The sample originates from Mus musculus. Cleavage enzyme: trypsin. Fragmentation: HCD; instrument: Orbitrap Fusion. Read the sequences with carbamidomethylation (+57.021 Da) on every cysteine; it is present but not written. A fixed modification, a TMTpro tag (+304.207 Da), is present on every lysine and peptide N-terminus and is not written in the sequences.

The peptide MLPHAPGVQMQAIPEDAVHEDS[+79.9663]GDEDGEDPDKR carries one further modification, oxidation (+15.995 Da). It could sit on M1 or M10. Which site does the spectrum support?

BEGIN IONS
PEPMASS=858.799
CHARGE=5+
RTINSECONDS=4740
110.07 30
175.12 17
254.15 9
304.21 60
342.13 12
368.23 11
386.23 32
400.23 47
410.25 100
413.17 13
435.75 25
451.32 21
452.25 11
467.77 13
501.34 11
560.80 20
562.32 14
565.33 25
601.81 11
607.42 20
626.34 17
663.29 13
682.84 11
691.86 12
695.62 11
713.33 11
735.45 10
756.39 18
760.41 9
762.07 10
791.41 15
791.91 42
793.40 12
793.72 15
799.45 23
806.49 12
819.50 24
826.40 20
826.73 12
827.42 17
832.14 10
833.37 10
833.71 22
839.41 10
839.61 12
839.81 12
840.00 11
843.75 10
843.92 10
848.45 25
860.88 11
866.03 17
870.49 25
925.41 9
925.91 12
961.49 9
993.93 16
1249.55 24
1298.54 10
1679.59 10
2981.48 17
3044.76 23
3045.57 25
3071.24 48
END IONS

Putting the modification on M1 matches b4^2+ at 400.23, b5^2+ at 435.75 and b5 at 870.49; putting it on M10 does not. So it is M1: M[+15.9949]LPHAPGVQMQAIPEDAVHEDS[+79.9663]GDEDGEDPDKR.

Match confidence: very high, 99%
Fragment annotation:
110.07  immonium H
175.12  y1
254.15  internal PGV
304.21  y2^2+
342.13  internal PED
400.23  b4^2+
410.25  y4^2+
413.17  internal PEDA
435.75  b5^2+
452.25  b1
467.77  y5^2+
501.34  b2-CH4SO
560.80  y7^2+
562.32  b8^2+
565.33  b2
607.42  y2
626.34  b9^2+
682.84  y9^2+
691.86  b10^2+
695.62  y15^3+
735.45  b4-CH4SO
791.41  b12^2+
799.45  b4
806.49  b5-CH4SO
819.50  y4
860.88  y13-H3PO4^2+
866.03  y20^3+
870.49  b5
925.41  y14-H3PO4^2+
925.91  y14-H3PO4^2+ M+1
993.93  y15-H3PO4^2+
1249.55  y20-H3PO4^2+
1298.54  y20^2+